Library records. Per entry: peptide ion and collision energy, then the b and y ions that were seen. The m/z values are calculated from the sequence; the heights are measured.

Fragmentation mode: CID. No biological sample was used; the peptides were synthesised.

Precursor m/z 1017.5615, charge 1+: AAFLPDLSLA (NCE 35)
403.2551: 6% (y4)
615.3348: 80% (y6)
728.4189: 64% (y7)
815.4298: 59% (b8)
875.4873: 10% (y8)
928.5139: 100% (b9)

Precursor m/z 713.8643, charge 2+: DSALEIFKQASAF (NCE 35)
237.1234: 14% (y2)
274.1034: 6% (b3)
324.1554: 17% (y3)
326.1767: 6% (y6(2+))
387.1874: 8% (b4)
395.1925: 33% (y4)
516.2300: 31% (b5)
523.2511: 53% (y5)
552.2902: 36% (b10(2+))
577.3162: 8% (y10(2+))
595.8062: 31% (b11(2+))
629.3141: 39% (b6)
631.3248: 100% (b12(2+))
651.3461: 39% (y6)
656.3508: 8% (y12(2+))
776.3825: 33% (b7)
798.4145: 53% (y7)
904.4775: 11% (b8)
911.4985: 28% (y8)
1032.5360: 14% (b9)
1040.5411: 19% (y9)
1103.5731: 61% (b10)
1153.6252: 6% (y10)
1190.6052: 42% (b11)
1261.6423: 8% (b12)

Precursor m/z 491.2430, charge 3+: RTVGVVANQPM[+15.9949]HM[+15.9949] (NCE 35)
166.0532: 4% (y1)
257.1608: 1% (b5(2+))
274.1038: 30% (y4(2+))
303.1122: 10% (y2)
306.6950: 13% (b6(2+))
338.1331: 4% (y5(2+))
342.2136: 27% (b7(2+))
357.2245: 2% (b3)
395.1545: 18% (y6(2+))
399.2350: 17% (b8(2+))
414.2459: 6% (b4)
430.6731: 22% (y7(2+))
450.1476: 5% (y3)
463.2643: 93% (b9(2+))
480.2073: 35% (y8(2+))
511.7907: 2% (b10(2+))
513.3143: 37% (b5)
547.2003: 100% (y4)
585.3084: 9% (b11(2+))
612.3828: 47% (b6)
653.8379: 10% (b12(2+))
658.3103: 6% (y12(2+))
675.2589: 8% (y5)
683.4199: 26% (b7)
789.3018: 17% (y6)
797.4628: 10% (b8)
860.3389: 6% (y7)
925.5214: 12% (b9)
959.4073: 1% (y8)

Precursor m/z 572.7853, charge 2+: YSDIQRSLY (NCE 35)
182.0812: 19% (y1)
251.1026: 12% (b2)
295.1652: 8% (y2)
366.1296: 20% (b3)
382.1973: 7% (y3)
425.7063: 9% (b7(2+))
447.7376: 1% (y7(2+))
479.2137: 13% (b4)
482.2484: 100% (b8(2+))
491.2536: 2% (y8(2+))
538.2984: 24% (y4)
607.2722: 9% (b5)
666.3569: 46% (y5)
763.3734: 20% (b6)
779.4410: 12% (y6)
850.4053: 22% (b7)
894.4680: 36% (y7)
963.4894: 79% (b8)
981.5000: 8% (y8)

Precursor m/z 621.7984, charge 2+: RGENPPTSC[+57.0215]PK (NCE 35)
214.1299: 1% (b2)
244.1656: 37% (y2)
277.6377: 2% (b5(2+))
326.1641: 2% (b6(2+))
343.1725: 14% (b3)
376.6879: 4% (b7(2+))
404.1962: 11% (y3)
420.2039: 4% (b8(2+))
457.2154: 40% (b4)
491.2282: 11% (y4)
500.2193: 2% (b9(2+))
515.2371: 1% (y9(2+))
543.7479: 1% (y10(2+))
548.7457: 1% (b10(2+))
554.2681: 6% (b5)
592.2759: 4% (y5)
651.3209: 1% (b6)
689.3287: 7% (y6)
752.3686: 14% (b7)
786.3815: 34% (y7)
839.4006: 22% (b8)
900.4244: 16% (y8)
999.4313: 100% (b9)
1086.4884: 6% (y10)

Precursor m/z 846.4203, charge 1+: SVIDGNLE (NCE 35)
261.1445: 1% (y2)
375.1874: 1% (y3)
415.2187: 5% (b4)
432.2089: 6% (y4)
472.2402: 3% (b5)
547.2358: 23% (y5)
586.2831: 32% (b6)
660.3199: 45% (y6)
699.3672: 100% (b7)

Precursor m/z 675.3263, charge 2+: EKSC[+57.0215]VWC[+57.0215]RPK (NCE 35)
244.1656: 9% (y2)
258.1448: 5% (b2)
345.1768: 5% (b3)
400.2667: 22% (y3)
475.6966: 2% (b7(2+))
503.2415: 11% (y7(2+))
505.2075: 4% (b4)
546.7575: 80% (y8(2+))
553.7471: 8% (b8(2+))
560.2973: 49% (y4)
602.2735: 28% (b9(2+))
604.2759: 8% (b5)
610.8050: 96% (y9(2+))
746.3766: 100% (y5)
790.3552: 5% (b6)
845.4451: 31% (y6)
950.3859: 6% (b7)
1005.4757: 30% (y7)
1092.5077: 62% (y8)
1106.4869: 22% (b8)
1203.5398: 3% (b9)

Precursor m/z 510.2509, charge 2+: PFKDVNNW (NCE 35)
205.0972: 61% (y1)
245.1284: 39% (b2)
319.1401: 37% (y2)
351.1845: 10% (b6(2+))
373.2234: 27% (b3)
408.2060: 32% (b7(2+))
433.1830: 24% (y3)
461.7245: 7% (y7(2+))
488.2504: 71% (b4)
532.2514: 10% (y4)
587.3188: 49% (b5)
647.2784: 12% (y5)
701.3617: 66% (b6)
775.3734: 100% (y6)
815.4046: 90% (b7)
922.4418: 39% (y7)

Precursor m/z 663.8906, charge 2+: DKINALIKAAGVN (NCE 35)
232.1292: 2% (y2)
244.1292: 8% (b2)
289.1506: 3% (y3)
328.1923: 1% (b6(2+))
357.2133: 13% (b3)
360.1878: 3% (y4)
384.7343: 2% (b7(2+))
431.2249: 5% (y5)
471.2562: 4% (b4)
484.3004: 1% (b9(2+))
485.7876: 1% (y10(2+))
519.8190: 3% (b10(2+))
542.2933: 16% (b5)
548.3297: 4% (b11(2+))
559.3198: 38% (y6)
597.8639: 40% (b12(2+))
606.3771: 25% (y12(2+))
655.3774: 100% (b6)
672.4039: 20% (y7)
768.4614: 47% (b7)
785.4880: 19% (y8)
856.5251: 15% (y9)
896.5564: 9% (b8)
967.5935: 8% (b9)
970.5680: 27% (y10)
1038.6306: 16% (b10)
1083.6521: 20% (y11)
1095.6521: 4% (b11)
1194.7205: 6% (b12)

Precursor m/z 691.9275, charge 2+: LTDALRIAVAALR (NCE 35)
288.2030: 3% (y2)
330.1660: 2% (b3)
359.2401: 2% (y3)
401.2031: 3% (b4)
427.7584: 2% (b8(2+))
430.2773: 5% (y4)
435.2876: 2% (y8(2+))
477.2926: 1% (b9(2+))
491.8297: 3% (y9(2+))
512.8111: 2% (b10(2+))
514.2871: 2% (b5)
527.3482: 100% (y10(2+))
529.3456: 6% (y5)
548.3297: 3% (b11(2+))
584.8617: 7% (y11(2+))
600.3828: 13% (y6)
635.3855: 8% (y12(2+))
670.3882: 18% (b6)
713.4669: 18% (y7)
783.4723: 3% (b7)
854.5094: 5% (b8)
953.5778: 5% (b9)
982.6520: 2% (y9)
1024.6150: 5% (b10)
1053.6891: 2% (y10)
1095.6521: 10% (b11)
1208.7361: 16% (b12)

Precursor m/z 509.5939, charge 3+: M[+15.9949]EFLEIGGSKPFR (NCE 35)
277.0853: 7% (b2)
374.7086: 9% (y7(2+))
419.2401: 6% (y3)
424.1537: 9% (b3)
431.2507: 21% (y8(2+))
495.7720: 30% (y9(2+))
537.2377: 1% (b4)
552.3140: 44% (y10(2+))
625.8482: 100% (y11(2+))
634.3671: 1% (y5)
666.2803: 1% (b5)
690.3695: 16% (y12(2+))
691.3886: 2% (y6)
748.4100: 2% (y7)